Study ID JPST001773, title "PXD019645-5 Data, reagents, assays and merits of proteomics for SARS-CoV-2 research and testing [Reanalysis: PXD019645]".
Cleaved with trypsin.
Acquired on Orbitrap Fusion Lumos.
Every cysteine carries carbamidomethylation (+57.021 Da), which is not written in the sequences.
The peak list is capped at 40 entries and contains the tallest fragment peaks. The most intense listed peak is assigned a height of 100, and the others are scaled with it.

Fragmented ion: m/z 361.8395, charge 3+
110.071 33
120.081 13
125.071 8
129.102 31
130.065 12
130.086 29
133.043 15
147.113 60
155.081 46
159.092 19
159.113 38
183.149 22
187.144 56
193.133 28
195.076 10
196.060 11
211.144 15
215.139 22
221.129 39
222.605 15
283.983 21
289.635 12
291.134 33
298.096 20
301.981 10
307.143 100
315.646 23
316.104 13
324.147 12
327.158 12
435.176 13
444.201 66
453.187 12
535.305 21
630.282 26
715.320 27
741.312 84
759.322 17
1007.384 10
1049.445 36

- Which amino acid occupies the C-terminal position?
  It is lysine (K).

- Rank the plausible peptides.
  NPLEWHCK (very strong, 99%)

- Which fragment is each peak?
  147.113 y1, 307.143 y2, 444.201 y3, 222.605 y3++, 630.282 y4, 315.646 y4++, 759.322 y5, 129.102 y1-H2O, 130.086 y1-NH3, 741.312 y5-H2O, 195.076 b2-NH3, 183.149 int PL-CO, 211.144 int PL, 298.096 int HC, 324.147 int WH, 435.176 int EWH-H2O, 453.187 int EWH, 110.071 imm H, 133.043 imm C(cam), 159.092 imm W